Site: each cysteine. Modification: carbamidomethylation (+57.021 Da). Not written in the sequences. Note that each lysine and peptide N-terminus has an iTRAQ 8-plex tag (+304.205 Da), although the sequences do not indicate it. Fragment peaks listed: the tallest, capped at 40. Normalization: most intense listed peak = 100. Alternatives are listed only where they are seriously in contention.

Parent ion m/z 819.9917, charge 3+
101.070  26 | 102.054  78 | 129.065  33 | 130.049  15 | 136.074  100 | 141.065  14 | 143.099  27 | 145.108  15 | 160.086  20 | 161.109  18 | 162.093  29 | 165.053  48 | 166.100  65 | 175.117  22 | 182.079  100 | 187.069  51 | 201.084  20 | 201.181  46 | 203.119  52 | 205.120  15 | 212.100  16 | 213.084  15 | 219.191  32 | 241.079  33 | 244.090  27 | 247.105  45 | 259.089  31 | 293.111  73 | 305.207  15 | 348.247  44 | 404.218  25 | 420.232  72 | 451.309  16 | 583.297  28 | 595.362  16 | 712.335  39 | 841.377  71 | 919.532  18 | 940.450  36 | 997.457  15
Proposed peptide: DYEEVGM[+15.9949]DSGDGEGEGAEEY
Probability: 90%
Competing matches: -
Precursor error: -2.4 ppm; Backbone bonds with an ion: 7 of 19; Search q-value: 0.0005; Precursor neutral mass: 2456.953 Da; Residues the ladder does not order: M7-E19
Fragment assignments: 102.054 [imm. E], 136.074 [imm. Y], 182.079 [y1], 244.090 [int GEG], 293.111 [y2-H2O], 305.207 [whole tag], 420.232 [b1], 583.297 [b2], 712.335 [b3], 841.377 [b4], 940.450 [b5], 997.457 [b6]

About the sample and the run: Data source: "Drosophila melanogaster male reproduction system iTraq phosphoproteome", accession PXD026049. The sample comes from Drosophila melanogaster. Recorded for this sample: material: male reproductive system (testis, accessory gland, ejaculatory duct, ejaculatory bulb); extract: TiO2 phosphopeptide enrichment; mixed conditions: Wolbachia wMel-infected and uninfected males, 3 replicates each. The digestion used trypsin. Data were collected with HCD fragmentation on Q Exactive HF.